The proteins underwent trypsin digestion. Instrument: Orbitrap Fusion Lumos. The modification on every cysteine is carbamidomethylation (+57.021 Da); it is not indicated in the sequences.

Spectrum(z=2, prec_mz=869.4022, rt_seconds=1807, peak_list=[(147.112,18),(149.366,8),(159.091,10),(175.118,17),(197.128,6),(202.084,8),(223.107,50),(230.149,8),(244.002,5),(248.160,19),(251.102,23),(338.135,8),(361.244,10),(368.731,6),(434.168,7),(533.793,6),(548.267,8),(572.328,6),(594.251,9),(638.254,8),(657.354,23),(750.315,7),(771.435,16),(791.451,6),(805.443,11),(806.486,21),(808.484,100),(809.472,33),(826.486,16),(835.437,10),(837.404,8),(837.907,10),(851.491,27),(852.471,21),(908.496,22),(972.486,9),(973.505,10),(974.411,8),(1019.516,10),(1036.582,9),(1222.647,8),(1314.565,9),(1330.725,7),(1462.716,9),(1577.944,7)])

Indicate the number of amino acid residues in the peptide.
The peptide is 14 residues long.

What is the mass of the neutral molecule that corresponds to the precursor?
1736.790 Da, the result of (m/z minus 1.00728) times 2.

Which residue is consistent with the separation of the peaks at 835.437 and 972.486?
Spacing 137.049 -> histidine (H), residue mass 137.059.

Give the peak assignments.
m/z 147.112: y1
m/z 159.091: immonium W
m/z 223.107: a2
m/z 230.149: y2-H2O
m/z 248.160: y2
m/z 251.102: b2
m/z 338.135: b3
m/z 361.244: y3
m/z 434.168: b4-H2O
m/z 638.254: b5
m/z 771.435: y7-CH4SO
m/z 835.437: y7
m/z 837.404: p-CH4SO^2
m/z 837.907: p-CH4SO^2 isotope
m/z 908.496: y8-CH4SO
m/z 972.486: y8
m/z 974.411: b8

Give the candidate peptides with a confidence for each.
SYSNWQHAQQM(+15.99)LTK
Estimated confidence: near certain, 99%